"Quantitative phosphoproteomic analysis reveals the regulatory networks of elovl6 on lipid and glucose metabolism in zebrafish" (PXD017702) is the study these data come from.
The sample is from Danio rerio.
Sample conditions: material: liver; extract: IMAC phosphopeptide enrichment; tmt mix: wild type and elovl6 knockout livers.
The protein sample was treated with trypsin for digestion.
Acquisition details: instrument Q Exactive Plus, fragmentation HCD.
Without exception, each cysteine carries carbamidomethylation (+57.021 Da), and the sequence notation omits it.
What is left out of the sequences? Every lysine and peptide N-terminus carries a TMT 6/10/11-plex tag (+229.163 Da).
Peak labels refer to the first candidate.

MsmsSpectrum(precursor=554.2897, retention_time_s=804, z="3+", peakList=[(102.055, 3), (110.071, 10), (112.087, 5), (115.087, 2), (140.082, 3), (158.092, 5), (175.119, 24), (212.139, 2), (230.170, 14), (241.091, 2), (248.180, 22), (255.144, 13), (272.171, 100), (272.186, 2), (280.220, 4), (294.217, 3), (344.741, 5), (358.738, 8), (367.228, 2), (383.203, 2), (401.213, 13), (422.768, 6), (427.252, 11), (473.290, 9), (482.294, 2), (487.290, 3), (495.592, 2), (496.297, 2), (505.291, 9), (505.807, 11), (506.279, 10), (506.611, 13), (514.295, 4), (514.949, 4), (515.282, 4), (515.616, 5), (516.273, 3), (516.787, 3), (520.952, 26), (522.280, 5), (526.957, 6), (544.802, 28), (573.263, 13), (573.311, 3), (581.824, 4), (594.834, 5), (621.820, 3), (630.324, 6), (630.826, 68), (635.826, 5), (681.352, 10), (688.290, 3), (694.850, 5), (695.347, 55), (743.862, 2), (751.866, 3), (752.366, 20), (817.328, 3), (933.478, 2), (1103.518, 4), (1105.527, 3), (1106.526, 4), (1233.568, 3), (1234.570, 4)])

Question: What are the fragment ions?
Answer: {"immonium E": 102.055, "immonium R-NH3": 112.087, "y1-NH3": 158.092, "y1": 175.119, "intact tag": 230.170, "y2-NH3": 255.144, "y2": 272.171, "b1++": 294.217, "b2++": 358.738, "y3-H2O": 383.203, "y3": 401.213, "b3++": 422.768, "b4++": 487.290, "b5++": 544.802, "y5": 573.263, "b6++": 573.311, "b7-H2O++": 621.820, "b7++": 630.826, "y6": 688.290, "b8++": 695.347, "y7": 817.328}

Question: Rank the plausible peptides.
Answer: {"KEQEDGDEPR": "99%"}

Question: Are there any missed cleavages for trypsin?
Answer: The peptide has 1, after K1.

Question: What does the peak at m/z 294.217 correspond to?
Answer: It is b1++ at m/z 294.217: the first residue (K), charge 2+.

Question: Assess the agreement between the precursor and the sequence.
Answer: Theory gives m/z 554.2896; the error is then +0.2 ppm.

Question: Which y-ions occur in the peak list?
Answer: y1, y2, y3, y5, y6 and y7.